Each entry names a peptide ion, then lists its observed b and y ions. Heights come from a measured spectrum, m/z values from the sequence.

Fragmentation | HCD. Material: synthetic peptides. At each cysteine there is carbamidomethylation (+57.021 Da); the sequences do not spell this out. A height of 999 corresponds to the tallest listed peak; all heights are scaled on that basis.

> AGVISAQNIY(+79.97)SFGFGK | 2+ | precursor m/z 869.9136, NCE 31
* Masse 129.0659 Int. 10 = b2
* Masse 147.1128 Int. 60 = y1
* Masse 204.1343 Int. 280 = y2
* Masse 228.1343 Int. 999 = b3
* Masse 341.2183 Int. 150 = b4
* Masse 351.2027 Int. 160 = y3
* Masse 408.2242 Int. 400 = y4
* Masse 428.2504 Int. 80 = b5
* Masse 499.2875 Int. 60 = b6
* Masse 555.2925 Int. 230 = y5
* Masse 620.7736 Int. 40 = y10++
* Masse 627.3461 Int. 40 = b7
* Masse 642.3246 Int. 400 = y6
* Masse 656.2921 Int. 30 = y11++
* Masse 699.8081 Int. 20 = y12++
* Masse 741.3890 Int. 40 = b8
* Masse 756.3502 Int. 50 = y13++
* Masse 854.4730 Int. 30 = b9
* Masse 885.3542 Int. 709 = y7
* Masse 998.4383 Int. 280 = y8
* Masse 1112.4812 Int. 539 = y9
* Masse 1240.5398 Int. 50 = y10
* Masse 1311.5769 Int. 330 = y11
* Masse 1398.6090 Int. 679 = y12
* Masse 1511.6930 Int. 50 = y13

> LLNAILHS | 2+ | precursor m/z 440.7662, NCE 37
* Masse 227.1754 Int. 180 = b2
* Masse 243.1088 Int. 999 = y2
* Masse 341.2183 Int. 60 = b3
* Masse 356.1928 Int. 320 = y3
* Masse 412.2554 Int. 140 = b4
* Masse 469.2769 Int. 90 = y4
* Masse 525.3395 Int. 10 = b5
* Masse 540.3140 Int. 90 = y5
* Masse 654.3569 Int. 160 = y6
* Masse 767.4410 Int. 50 = y7

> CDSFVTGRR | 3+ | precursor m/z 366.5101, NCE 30
* Masse 175.1190 Int. 280 = y1
* Masse 194.6244 Int. 30 = y3++
* Masse 245.1482 Int. 230 = y4++
* Masse 276.0649 Int. 60 = b2
* Masse 294.6824 Int. 500 = y5++
* Masse 363.0969 Int. 10 = b3
* Masse 368.2166 Int. 430 = y6++
* Masse 388.2415 Int. 30 = y3
* Masse 411.7327 Int. 999 = y7++
* Masse 469.2462 Int. 500 = y8++
* Masse 489.2892 Int. 140 = y4
* Masse 588.3576 Int. 80 = y5